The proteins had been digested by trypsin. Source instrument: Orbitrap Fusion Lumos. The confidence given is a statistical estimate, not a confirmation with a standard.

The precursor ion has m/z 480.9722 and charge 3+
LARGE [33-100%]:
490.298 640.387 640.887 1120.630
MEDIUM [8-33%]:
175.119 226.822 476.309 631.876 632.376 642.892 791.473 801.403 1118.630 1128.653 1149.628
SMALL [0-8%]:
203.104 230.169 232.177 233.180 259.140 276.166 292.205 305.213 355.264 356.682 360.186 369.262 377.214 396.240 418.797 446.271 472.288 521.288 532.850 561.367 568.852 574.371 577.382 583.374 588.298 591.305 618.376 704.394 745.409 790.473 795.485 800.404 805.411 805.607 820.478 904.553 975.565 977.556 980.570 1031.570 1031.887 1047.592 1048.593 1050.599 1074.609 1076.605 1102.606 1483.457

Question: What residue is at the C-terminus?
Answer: R (arginine).

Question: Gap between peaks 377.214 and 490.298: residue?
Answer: A gap of 113.084 fits leucine or isoleucine (L/I), residue mass 113.084.

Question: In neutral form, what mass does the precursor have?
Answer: The neutral mass is 1439.895 Da, from (m/z − 1.00728) × 3.

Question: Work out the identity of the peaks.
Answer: y_4 490.30, b_3^2 476.31, y_1 175.12, b_4^2 532.85, b_5^2 583.37, b_1^2 369.26, y_6 704.39, y_2-NH3 259.14, y_3 377.21, y_2 276.17, b_2^2 418.80, y_4-H2O 472.29, tag ion 305.21, y_3-NH3 360.19, b_5-H2O^2 574.37, y_5-NH3 588.30

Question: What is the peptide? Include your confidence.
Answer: [+304.2071]-K[+304.2071]VDLTTR
Reliability: 0.99

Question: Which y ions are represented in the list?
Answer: y1, y2, y3, y4 and y6.

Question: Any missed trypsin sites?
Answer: Missed sites: 1, after K1.

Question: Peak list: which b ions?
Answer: b1, b2, b3, b4 and b5.